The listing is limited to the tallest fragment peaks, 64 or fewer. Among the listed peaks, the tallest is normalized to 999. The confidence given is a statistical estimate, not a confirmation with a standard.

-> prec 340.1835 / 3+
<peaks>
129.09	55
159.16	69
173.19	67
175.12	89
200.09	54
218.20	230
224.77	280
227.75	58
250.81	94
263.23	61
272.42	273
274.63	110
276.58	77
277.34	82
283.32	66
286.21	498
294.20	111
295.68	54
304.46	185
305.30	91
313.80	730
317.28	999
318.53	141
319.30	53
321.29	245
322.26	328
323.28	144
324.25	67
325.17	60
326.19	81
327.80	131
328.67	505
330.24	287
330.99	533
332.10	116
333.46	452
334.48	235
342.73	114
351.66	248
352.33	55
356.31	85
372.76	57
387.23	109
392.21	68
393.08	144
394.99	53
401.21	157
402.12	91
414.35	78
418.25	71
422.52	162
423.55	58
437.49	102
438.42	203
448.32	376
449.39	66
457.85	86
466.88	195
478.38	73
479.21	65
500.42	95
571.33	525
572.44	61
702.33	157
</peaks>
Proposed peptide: LRDDAMVAK - 99%
PTMs: none
Molecular formula: C42H75N13O14S
Calculated monoisotopic mass: 1017.5277 Da
Mass error: +0.9 ppm
Share of listed intensity explained: 36%
Cleavages seen: 4 of 8
Precursor neutral mass: 1017.529 Da
What each peak is: 218.20 y2 +AK, 317.28 y3 +V, 159.16 y3^2+, 448.32 y4 +M, 224.77 y4^2+, 500.42 b4, 250.81 b4^2+, 571.33 b5 +A, 286.21 b5^2+, 702.33 b6 +M, 351.66 b6^2+, 401.21 b7^2+ +V, 277.34 b5-18^2+, 342.73 b6-18^2+, 449.39 y4 M+1, 572.44 b5 M+1

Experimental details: The study covers Bathymodiolus thermophilus and Bathymodiolus azoricus. Recorded for this sample: material: gill tissue. Proteins were cut into peptides with trypsin. Low-resolution MS/MS; allow 0.5 m/z on fragment masses.